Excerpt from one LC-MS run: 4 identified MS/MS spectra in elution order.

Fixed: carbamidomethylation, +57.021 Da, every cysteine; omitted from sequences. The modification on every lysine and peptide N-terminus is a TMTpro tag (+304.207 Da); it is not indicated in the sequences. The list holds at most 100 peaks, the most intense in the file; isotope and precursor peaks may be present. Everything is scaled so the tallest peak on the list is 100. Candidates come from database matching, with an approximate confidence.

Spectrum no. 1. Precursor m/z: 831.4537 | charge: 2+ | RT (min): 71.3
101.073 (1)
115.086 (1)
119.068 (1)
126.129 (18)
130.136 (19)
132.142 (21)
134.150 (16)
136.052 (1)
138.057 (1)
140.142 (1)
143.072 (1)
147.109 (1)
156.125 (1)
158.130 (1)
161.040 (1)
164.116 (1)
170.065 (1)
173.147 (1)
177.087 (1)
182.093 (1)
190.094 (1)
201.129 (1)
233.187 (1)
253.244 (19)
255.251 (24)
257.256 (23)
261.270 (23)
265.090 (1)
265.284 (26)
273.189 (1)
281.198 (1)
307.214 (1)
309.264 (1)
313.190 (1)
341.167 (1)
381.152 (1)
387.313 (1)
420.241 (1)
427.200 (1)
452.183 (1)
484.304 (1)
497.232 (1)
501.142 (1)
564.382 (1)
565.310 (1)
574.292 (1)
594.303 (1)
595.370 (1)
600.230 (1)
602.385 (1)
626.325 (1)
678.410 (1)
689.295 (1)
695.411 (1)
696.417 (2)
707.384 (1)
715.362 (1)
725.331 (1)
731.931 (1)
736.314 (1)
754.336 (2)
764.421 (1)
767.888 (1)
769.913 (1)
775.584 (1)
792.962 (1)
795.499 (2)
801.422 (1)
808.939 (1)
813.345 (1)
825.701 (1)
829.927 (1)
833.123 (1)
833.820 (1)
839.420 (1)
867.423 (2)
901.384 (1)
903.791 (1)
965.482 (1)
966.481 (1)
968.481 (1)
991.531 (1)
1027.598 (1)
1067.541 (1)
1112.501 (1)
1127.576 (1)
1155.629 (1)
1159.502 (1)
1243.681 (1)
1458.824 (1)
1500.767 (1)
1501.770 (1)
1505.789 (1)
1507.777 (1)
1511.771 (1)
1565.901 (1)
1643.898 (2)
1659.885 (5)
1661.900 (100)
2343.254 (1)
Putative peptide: DSSCIVTSGK - 90%
Precursor error: -1.4 ppm | Order not shown by the fragments: S8-K10
Peak identities:
m/z 126.13: tag reporter
m/z 130.14: tag reporter
m/z 132.14: tag reporter
m/z 134.15: tag reporter
m/z 420.24: b(1)
m/z 594.30: b(3)
m/z 595.37: y(3)
m/z 678.41: y(4)-H2O
m/z 696.42: y(4)
m/z 736.31: b(4)-H2O
m/z 754.34: b(4)
m/z 795.50: y(5)
m/z 839.42: a(5)
m/z 867.42: b(5)
m/z 966.48: b(6)
m/z 1067.54: b(7)
m/z 1155.63: y(8)
m/z 1661.90: p

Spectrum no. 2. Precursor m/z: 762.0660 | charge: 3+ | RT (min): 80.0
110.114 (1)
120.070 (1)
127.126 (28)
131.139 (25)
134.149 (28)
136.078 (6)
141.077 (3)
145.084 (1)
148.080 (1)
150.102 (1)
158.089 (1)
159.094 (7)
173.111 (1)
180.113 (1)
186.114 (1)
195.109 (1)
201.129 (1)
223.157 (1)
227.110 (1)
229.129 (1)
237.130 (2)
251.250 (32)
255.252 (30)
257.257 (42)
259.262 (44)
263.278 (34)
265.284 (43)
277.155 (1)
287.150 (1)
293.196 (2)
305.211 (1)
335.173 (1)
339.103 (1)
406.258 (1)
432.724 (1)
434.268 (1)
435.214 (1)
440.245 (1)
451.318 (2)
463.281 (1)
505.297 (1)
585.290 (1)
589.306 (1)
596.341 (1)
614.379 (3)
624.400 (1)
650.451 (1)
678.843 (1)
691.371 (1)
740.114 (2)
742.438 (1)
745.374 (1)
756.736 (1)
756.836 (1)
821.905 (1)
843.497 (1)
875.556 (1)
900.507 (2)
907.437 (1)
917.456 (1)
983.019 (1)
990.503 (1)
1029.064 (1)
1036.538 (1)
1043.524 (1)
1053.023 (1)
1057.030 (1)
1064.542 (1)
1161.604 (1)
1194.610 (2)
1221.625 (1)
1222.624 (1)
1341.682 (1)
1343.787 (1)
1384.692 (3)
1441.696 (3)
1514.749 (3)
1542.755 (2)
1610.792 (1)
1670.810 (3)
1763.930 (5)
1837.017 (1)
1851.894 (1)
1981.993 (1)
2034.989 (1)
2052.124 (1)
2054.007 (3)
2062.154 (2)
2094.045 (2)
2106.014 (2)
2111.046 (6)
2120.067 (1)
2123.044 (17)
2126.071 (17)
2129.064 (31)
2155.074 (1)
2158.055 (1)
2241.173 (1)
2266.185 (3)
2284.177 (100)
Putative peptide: TDRTEQWYGTQYK - 90%
Precursor error: -0.8 ppm | Order not shown by the fragments: D2-W7
Peak identities:
m/z 127.13: tag reporter
m/z 131.14: tag reporter
m/z 134.15: tag reporter
m/z 136.08: imm(Y)
m/z 159.09: imm(W)
m/z 305.21: tag ion
m/z 406.26: b(1)
m/z 451.32: y(1)
m/z 614.38: y(2)
m/z 742.44: y(3)
m/z 745.37: y(9)-NH3(2+)
m/z 843.50: y(4)
m/z 900.51: y(5)
m/z 1221.63: b(7)
m/z 1222.62: b(7) M+1
m/z 1384.69: b(8)
m/z 1441.70: b(9)
m/z 1514.75: a(10)
m/z 1542.76: b(10)
m/z 1670.81: b(11)
m/z 2284.18: p

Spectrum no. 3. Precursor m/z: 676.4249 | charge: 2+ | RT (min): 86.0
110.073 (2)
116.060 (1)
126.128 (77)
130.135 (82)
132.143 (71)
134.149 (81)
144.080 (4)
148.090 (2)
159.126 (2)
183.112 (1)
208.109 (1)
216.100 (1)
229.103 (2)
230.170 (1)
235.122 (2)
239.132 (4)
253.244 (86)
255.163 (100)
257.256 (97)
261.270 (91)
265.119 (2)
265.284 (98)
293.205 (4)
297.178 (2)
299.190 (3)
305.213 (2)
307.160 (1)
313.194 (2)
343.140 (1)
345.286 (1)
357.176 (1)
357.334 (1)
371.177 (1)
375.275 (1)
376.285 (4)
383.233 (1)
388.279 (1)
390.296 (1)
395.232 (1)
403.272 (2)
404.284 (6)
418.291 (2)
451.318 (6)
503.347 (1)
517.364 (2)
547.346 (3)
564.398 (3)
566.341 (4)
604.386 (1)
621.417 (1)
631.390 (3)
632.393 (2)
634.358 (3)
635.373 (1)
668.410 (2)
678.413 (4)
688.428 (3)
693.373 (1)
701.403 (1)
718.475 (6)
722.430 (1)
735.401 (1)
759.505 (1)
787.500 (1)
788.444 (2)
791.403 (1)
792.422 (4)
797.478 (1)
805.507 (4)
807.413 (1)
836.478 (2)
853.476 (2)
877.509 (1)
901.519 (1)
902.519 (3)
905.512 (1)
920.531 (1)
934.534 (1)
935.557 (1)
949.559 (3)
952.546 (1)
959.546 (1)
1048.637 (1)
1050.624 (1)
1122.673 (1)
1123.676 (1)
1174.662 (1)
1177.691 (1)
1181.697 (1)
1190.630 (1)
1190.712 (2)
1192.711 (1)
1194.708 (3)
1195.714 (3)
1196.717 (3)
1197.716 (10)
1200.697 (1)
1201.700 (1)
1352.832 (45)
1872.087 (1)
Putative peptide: IESPGLK - 90%
Precursor error: -1.1 ppm | Taxon: Cricetulus griseus | Order not shown by the fragments: I1-E2
Peak identities:
m/z 126.13: tag reporter
m/z 130.14: tag reporter
m/z 132.14: tag reporter
m/z 134.15: tag reporter
m/z 305.21: tag ion
m/z 451.32: y(1)
m/z 564.40: y(2)
m/z 621.42: y(3)
m/z 718.48: y(4)
m/z 787.50: y(5)-H2O
m/z 788.44: b(5)
m/z 805.51: y(5)
m/z 901.52: b(6)
Likely also present: VLNGVDK (2+, m/z 676.92): b(2) 517.36, y(2) 566.34, b(4) 688.43, y(4) 722.43, y(5) 836.48, b(6) 902.52, y(6) 949.56

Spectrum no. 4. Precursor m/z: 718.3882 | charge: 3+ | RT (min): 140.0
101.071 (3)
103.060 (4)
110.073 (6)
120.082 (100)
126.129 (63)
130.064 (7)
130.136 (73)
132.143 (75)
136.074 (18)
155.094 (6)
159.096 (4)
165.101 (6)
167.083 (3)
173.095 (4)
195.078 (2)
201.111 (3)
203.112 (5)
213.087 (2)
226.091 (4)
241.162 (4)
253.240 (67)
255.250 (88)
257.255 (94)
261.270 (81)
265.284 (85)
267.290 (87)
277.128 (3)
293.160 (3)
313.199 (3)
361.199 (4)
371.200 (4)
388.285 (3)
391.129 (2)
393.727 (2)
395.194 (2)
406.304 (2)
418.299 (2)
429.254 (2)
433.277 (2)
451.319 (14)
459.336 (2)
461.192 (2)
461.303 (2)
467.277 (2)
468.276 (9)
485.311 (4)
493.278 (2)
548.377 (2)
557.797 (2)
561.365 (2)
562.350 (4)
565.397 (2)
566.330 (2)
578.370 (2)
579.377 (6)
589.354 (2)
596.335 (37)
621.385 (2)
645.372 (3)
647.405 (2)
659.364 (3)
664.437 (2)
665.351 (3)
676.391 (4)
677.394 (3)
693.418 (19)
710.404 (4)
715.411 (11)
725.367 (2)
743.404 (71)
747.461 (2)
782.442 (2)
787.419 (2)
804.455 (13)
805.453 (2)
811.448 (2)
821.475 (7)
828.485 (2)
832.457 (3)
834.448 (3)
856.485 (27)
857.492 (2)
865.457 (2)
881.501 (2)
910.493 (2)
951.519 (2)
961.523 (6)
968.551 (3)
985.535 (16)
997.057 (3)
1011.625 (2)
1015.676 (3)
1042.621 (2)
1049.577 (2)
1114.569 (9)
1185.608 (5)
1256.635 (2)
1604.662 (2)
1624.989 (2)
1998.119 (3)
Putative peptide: YQFLEEAFQNQK - 85%; or YQFIEEAFQNQK - 10%
The I/L forms fit the peaks equally well.
Precursor error: -1.0 ppm | Order not shown by the fragments: none
Peak identities for the first candidate:
m/z 101.07: imm(Q)
m/z 120.08: imm(F)
m/z 126.13: tag reporter
m/z 130.14: tag reporter
m/z 132.14: tag reporter
m/z 136.07: imm(Y)
m/z 451.32: y(1)
m/z 468.28: b(1)
m/z 561.37: y(2)-H2O
m/z 562.35: y(2)-NH3
m/z 579.38: y(2)
m/z 596.34: b(2)
m/z 676.39: y(3)-NH3
m/z 677.39: y(3)-NH3 M+1
m/z 693.42: y(3)
m/z 715.41: a(3)
m/z 743.40: b(3)
m/z 804.46: y(4)-NH3
m/z 805.45: y(4)-NH3 M+1
m/z 821.48: y(4)
m/z 856.49: b(4)
m/z 857.49: b(4) M+1
m/z 951.52: y(5)-NH3
m/z 968.55: y(5)
m/z 985.54: b(5)
m/z 1114.57: b(6)
m/z 1185.61: b(7)

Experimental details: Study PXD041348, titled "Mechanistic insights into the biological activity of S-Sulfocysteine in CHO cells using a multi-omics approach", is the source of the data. The sample material stems from Cricetulus griseus. Experimental condition: run type: fraction series; strain: CHO-K1 GS; material: cells; extract: tryptic peptides, high pH reversed-phase fraction; fraction: fraction 3. Protease: trypsin. Analysis was carried out on timsTOF Pro.